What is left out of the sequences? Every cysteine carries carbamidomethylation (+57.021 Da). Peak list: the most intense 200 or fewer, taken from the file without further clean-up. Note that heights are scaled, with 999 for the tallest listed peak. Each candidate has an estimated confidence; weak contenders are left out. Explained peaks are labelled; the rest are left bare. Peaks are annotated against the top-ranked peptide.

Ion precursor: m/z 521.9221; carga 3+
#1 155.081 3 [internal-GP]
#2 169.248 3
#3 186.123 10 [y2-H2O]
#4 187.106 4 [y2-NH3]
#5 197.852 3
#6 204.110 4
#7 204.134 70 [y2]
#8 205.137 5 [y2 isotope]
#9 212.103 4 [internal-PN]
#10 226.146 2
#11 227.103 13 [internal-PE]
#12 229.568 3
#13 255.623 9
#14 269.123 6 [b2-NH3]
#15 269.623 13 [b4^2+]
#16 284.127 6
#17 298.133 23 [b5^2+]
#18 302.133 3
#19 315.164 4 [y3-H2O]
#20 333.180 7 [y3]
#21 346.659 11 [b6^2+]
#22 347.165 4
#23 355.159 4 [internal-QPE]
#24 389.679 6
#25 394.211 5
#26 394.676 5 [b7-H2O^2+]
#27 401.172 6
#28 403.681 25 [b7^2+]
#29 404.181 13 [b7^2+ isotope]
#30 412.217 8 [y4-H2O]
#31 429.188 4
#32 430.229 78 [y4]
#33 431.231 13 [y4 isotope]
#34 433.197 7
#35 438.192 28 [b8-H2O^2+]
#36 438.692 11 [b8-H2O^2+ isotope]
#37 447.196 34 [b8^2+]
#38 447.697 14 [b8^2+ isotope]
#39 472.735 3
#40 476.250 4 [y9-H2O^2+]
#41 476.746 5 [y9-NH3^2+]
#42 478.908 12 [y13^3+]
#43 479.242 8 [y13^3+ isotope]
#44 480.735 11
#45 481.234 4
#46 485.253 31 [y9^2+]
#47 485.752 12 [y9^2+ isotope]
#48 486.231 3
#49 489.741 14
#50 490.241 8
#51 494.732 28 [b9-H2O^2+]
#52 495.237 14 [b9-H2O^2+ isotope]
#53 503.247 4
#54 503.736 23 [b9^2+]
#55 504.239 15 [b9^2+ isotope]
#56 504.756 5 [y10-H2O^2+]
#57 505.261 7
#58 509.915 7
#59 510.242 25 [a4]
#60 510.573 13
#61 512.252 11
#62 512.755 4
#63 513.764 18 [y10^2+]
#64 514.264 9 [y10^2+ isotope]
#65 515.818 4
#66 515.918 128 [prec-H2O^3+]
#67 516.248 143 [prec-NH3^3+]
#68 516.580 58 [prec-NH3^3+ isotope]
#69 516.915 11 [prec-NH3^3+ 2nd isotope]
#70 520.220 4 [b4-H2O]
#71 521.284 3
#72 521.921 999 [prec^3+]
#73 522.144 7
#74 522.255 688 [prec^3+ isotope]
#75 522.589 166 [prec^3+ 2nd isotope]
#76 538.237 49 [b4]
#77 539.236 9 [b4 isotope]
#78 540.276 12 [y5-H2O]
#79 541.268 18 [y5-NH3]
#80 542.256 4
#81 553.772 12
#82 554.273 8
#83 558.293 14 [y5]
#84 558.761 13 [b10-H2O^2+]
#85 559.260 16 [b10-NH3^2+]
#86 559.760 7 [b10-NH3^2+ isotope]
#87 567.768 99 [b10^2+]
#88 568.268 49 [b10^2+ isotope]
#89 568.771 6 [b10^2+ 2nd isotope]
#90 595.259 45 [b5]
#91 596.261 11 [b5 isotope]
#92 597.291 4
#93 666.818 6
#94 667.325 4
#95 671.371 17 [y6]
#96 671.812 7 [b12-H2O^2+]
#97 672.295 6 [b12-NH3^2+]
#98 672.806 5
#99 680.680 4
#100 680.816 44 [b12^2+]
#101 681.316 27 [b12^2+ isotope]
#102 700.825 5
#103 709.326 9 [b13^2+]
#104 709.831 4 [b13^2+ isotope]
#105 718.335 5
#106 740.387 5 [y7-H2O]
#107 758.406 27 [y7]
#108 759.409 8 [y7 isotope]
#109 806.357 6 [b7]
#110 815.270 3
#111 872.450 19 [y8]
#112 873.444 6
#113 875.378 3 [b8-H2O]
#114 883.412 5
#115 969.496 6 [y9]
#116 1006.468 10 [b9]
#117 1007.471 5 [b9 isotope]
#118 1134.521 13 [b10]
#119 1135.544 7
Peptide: ERDHGPNSLQPEGK
How sure: high
Modified residues: none | Elemental formula: C64H102N22O24 | Calculated mass: 1562.7437 Da | Explained intensity: 93% | Source protein: Prospero homeobox protein 1 (Prox1, P48437) | Taxon: Mus musculus | Residues whose order the peaks leave open: R2-H4

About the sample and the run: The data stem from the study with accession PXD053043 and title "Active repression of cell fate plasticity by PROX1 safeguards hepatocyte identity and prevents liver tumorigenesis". Organism(s): Mus musculus. Sample details: strain: C57BL/6N; extract: nuclear lysate immunoprecipitation. Digest: trypsin. Note that the data were acquired on Orbitrap Exploris 480 with HCD fragmentation.